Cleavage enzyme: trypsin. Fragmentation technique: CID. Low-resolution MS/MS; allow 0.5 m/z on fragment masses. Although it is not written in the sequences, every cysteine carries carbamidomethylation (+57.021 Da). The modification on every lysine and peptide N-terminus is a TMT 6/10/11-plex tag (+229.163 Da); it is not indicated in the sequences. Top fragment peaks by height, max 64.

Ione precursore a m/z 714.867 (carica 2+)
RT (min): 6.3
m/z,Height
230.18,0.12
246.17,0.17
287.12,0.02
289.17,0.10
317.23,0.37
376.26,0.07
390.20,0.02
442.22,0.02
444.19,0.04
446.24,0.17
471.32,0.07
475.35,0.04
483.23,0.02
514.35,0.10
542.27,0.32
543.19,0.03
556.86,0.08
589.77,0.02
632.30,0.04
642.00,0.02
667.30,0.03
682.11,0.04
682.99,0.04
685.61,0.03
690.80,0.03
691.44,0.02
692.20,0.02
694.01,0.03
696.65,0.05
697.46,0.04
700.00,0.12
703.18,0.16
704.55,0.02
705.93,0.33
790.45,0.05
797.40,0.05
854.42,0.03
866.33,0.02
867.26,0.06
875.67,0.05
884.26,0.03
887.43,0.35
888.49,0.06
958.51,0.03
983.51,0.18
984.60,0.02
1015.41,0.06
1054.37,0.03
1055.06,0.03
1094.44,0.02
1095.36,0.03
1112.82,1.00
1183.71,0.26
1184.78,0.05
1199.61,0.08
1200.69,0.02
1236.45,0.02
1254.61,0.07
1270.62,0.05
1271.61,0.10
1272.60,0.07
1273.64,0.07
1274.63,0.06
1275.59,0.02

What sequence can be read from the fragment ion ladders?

A precursor at m/z 714.867 with charge 2+ means a neutral mass of 1427.719 Da.

y series, read from the C-terminus, starting from water plus a proton (19.018):
y2 246.17: +227.15 = a gap, perhaps A + R, or L/I + N, or Q + V
y4 446.24: +200.07 = a gap, perhaps A + E, or L/I + S, or T + V
y ion 632.30: +186.06 = a gap, perhaps W, or A + D, or E + G, or S + V
y ion 703.18: +70.88 = A
y ion 790.45: +87.27 = S
y ion 887.43: +96.98 = P
y ion 958.51: +71.08 = A
y ion 1015.41: +56.90 = G
From: last y ion; to: whole peptide (MH+); difference: 413.32 = a gap, perhaps A + L/I, or P + S, after taking off the terminal +229.16

b series | from N-terminus | start H+ (1.007):
b1 317.23: +316.22 = S with the terminal +229.16
b3 471.32: +154.09 = a gap, perhaps G + P
b4 542.27: +70.95 = A
b ion 797.40: +255.13 = a gap, perhaps R + V
b ion 854.42: +57.02 = G
b ion 983.51: +129.09 = E
b ion 1183.71: +200.20 = a gap, perhaps A + E, or L/I + S, or T + V
b ion 1254.61: +70.90 = A
End of the b ladder to MH+ - H2O: 156.11 = R

Across the two ladders, b 317.23 to the complement of y 1015.41: 97.09 = P

The steps fix SPGAPSAGE[200.20]AR, where a mass stands for residues that they leave open.

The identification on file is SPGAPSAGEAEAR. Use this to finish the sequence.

AE accounts for the 200.20 gap (calc. 200.080).
The peptide's calculated mass is 1427.721 Da.

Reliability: very strong
What each peak is: y2 = 246.17 | a1 = 289.17 | b1 = 317.23 | y9++ = 444.19 | y4 = 446.24 | b3 = 471.32 | a4 = 514.35 | b4 = 542.27 | b4 13C = 543.19 | y12++ = 556.86 | y6 = 632.30 | y7 = 703.18 | prec-H2O++ = 705.93 | y8 = 790.45 | b7 = 797.40 | b8 = 854.42 | y9 = 887.43 | y9 13C = 888.49 | y10 = 958.51 | b9 = 983.51 | b9 13C = 984.60 | y11 = 1015.41 | y12-H2O = 1094.44 | b11 = 1183.71 | b11 13C = 1184.78 | b12 = 1254.61